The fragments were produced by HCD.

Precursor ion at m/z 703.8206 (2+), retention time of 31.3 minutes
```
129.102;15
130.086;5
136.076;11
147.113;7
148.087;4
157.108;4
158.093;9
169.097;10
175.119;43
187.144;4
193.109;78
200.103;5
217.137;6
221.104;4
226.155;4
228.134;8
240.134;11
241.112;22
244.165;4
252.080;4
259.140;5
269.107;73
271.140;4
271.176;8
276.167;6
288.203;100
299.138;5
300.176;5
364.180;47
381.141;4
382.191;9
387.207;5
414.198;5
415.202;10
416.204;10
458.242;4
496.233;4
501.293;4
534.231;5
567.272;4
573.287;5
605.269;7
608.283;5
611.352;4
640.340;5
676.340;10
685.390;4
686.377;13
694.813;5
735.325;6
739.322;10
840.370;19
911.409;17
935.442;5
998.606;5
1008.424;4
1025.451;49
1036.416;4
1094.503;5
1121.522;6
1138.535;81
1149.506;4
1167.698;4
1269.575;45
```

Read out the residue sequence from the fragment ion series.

Precursor neutral mass is 1405.627 Da (m/z 703.8206, charge state 2+).

Beginning at water plus a proton (19.018), read the y ions from the C-terminus:
y1 175.119: +156.101 = R
y2 276.167: +101.048 = T
y(n) 608.283: +332.116 = a gap of unknown composition
y(n) 739.322: +131.039 = M
y(n) 840.370: +101.048 = T
y(n) 911.409: +71.039 = A
y(n) 1025.451: +114.042 = N
y(n) 1138.535: +113.084 = L/I
y(n) 1269.575: +131.040 = M
Intact peptide (MH+) less the final y ion: 137.06 = H

b fragments, read from the N-terminus, starting with one proton (1.007):
b2 269.107: +268.100 = a gap that fits H + M (order open)
b3 382.191: +113.084 = L/I
b4 496.233: +114.042 = N
b5 567.272: +71.039 = A

The steps fix HMLNATM[gap 332.116]TR, where a mass stands for residues that they leave open. I and L are not distinguished.

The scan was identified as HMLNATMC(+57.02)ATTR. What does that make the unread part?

332.116 Da is C(+57.02)AT, whose residues add up to 332.115.
Its calculated mass is 1405.626 Da, and the precursor gives 1405.627.

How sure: confident
Matched peaks:
157.108	y(1)-H2O
158.093	y(1)-NH3
175.119	y(1)
228.134	LN internal
241.112	a(2)
259.140	y(2)-NH3
269.107	b(2)
276.167	y(2)
364.180	b(3)-H2O
382.191	b(3)
496.233	b(4)
567.272	b(5)
608.283	y(5)
694.813	precursor-H2O 2+
739.322	y(6)
840.370	y(7)
911.409	y(8)
1008.424	y(9)-NH3
1025.451	y(9)
1138.535	y(10)
1269.575	y(11)